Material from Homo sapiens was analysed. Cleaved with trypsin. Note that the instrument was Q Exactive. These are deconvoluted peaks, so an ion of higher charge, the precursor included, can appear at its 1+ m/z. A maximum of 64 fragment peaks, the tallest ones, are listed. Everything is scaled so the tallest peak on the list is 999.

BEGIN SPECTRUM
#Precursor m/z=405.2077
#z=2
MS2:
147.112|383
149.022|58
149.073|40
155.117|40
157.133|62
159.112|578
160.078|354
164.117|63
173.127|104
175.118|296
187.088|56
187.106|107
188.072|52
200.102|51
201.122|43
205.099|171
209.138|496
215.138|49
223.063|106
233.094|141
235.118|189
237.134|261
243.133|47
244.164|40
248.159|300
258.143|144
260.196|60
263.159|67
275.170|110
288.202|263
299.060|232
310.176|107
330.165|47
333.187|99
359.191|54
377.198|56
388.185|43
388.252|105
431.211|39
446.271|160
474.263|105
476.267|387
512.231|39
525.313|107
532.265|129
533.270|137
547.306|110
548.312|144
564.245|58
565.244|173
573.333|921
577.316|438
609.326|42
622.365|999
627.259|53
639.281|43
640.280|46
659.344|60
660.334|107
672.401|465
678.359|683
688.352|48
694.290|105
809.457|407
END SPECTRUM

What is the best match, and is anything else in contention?
MTSLETK
Confidence: 98%

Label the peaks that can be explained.
y1 147.112
a2 205.099
b2 233.094
y4-NH3²⁺ 237.134
y2 248.159
SLE internal 330.165
y3-H2O 359.191
y3 377.198
TSLE internal 431.211
y5 577.316
y6 678.359

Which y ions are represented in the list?
y1, y2, y3, y5 and y6.

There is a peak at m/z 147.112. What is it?
The ion observed at m/z 147.112 is y1. It represents the last residue (K), charge 1+.

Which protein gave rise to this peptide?
Proliferation marker protein Ki-67 (MKI67, P46013), residues 851 to 857.

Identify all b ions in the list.
b2.